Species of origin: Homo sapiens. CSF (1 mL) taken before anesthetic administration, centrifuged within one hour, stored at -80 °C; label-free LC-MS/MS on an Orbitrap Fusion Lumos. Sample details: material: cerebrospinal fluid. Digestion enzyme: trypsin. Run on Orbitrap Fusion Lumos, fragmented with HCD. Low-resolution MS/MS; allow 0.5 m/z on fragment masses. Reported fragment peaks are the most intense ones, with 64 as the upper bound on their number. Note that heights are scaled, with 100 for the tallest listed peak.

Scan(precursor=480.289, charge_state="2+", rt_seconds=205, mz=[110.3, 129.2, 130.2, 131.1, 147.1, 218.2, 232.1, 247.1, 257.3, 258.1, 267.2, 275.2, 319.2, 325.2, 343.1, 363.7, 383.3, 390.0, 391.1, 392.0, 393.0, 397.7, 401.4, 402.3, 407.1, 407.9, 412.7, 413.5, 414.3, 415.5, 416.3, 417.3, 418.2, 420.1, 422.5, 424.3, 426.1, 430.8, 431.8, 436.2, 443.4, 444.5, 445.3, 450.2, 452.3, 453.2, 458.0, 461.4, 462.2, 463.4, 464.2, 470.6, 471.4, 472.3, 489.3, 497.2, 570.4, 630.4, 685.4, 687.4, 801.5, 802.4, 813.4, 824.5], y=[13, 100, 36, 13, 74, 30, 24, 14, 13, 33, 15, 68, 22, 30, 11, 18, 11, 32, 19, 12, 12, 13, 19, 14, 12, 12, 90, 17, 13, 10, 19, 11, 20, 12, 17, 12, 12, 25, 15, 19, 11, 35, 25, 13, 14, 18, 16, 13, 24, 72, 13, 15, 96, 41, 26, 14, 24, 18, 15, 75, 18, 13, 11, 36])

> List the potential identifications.
ASCKVPVKK 99%

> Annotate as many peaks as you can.
147.1: y1, 275.2: y2, 570.4: y5, 801.5: y7, 401.4: y7²⁺, 489.3: b5, 685.4: b7, 813.4: b8, 129.2: y1-H2O